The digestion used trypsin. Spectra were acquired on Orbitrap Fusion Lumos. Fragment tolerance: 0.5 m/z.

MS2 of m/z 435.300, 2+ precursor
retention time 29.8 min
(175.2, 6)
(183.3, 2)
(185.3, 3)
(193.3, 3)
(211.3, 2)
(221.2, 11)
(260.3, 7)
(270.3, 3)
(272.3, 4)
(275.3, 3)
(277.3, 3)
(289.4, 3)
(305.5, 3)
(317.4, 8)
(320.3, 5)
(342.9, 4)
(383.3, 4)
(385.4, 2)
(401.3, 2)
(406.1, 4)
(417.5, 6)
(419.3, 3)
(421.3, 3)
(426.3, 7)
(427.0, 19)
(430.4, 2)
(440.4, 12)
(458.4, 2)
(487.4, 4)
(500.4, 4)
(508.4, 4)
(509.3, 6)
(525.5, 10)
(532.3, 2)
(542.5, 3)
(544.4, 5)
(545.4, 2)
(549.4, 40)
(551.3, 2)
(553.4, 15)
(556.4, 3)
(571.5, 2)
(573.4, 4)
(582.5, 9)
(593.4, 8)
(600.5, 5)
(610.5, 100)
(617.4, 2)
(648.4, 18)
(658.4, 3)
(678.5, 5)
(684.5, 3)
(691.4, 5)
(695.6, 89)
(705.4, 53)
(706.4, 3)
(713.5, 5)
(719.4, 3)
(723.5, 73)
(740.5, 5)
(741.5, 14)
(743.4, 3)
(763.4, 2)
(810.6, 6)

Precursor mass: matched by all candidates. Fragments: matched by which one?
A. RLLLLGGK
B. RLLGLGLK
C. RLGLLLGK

RLLGLGLK, choice B.

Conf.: 0.99
What each peak is: y(2) (260.3), y(3) (317.4), y(4) (430.4), y(5) (487.4), y(6) (600.5), y(7) (713.5), b(2) (270.3), b(3) (383.3), b(4) (440.4), b(5) (553.4), b(6) (610.5), b(7) (723.5), b(6)-NH3 (593.4), b(7)-H2O (705.4), a(5) (525.5), a(6) or y(6)-H2O (582.5), a(7) or y(7)-H2O (695.6), b(7)-H2O iso1 (706.4)